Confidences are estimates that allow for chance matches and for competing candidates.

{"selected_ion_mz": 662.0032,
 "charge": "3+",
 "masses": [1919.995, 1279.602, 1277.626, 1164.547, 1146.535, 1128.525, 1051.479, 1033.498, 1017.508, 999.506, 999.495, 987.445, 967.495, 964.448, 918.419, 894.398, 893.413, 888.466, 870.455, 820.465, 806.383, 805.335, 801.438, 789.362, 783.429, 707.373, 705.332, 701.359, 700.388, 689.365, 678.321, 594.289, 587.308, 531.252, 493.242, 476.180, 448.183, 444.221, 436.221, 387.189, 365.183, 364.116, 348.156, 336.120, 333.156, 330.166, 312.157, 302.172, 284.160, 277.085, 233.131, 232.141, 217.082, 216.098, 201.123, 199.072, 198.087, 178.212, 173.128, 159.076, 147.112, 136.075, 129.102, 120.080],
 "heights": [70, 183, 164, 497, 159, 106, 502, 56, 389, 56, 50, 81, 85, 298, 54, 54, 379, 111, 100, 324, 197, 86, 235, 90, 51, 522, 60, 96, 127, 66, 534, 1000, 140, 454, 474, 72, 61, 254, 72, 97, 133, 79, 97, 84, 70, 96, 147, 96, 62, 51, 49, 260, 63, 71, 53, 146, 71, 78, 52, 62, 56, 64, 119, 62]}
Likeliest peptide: KLETDLTSEM[Oxidation]LLTGAW[Dioxidation]K
Confidence: highly likely
Mods: oxidation on M10 and dioxidation on W16; Mass error: +0.4 ppm; Explained intensity: 55%; Bonds covered: 12 of 16; Order not shown by the fragments: K1-D5
Explained peaks: 129.102 [y1-H2O]; 147.112 [y1]; 159.076 [internal TG]; 199.072 [internal TD-H2O]; 217.082 [internal TD]; 277.085 [internal EM[Oxidation]]; 284.160 [internal LTS-H2O]; 302.172 [internal LTS]; 312.157 [internal TDL-H2O]; 330.166 [internal TDL]; 348.156 [y2-NH3]; 364.116 [internal SEM[Oxidation]]; 365.183 [y2]; 436.221 [y3]; 448.183 [internal TGAW[Dioxidation]]; 493.242 [y4]; 587.308 [b5]; 594.289 [y5]; 689.365 [y6-H2O]; 700.388 [b6]; 707.373 [y6]; 783.429 [b7-H2O]; 801.438 [b7]; 820.465 [y7]; 870.455 [b8-H2O]; 888.466 [b8]; 967.495 [y8]; 999.495 [b9-H2O]; 1017.508 [b9]; 1146.535 [b10-H2O]; 1164.547 [b10]; 1277.626 [b11]

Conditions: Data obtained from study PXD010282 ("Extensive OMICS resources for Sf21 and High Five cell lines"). Organisms in this study: Spodoptera frugiperda and Trichoplusia ni. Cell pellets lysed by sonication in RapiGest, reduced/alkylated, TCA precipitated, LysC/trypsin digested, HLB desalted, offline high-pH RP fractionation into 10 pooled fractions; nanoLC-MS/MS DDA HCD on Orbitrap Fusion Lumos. The sample: strain: High Five; material: cells; extract: tryptic peptides, high pH reversed-phase prefractionated; method: MaxQuant Andromeda peak list, HCD FTMS. Cleavage enzyme: trypsin. Charge deconvolution was applied to those fragments whose charge was readable.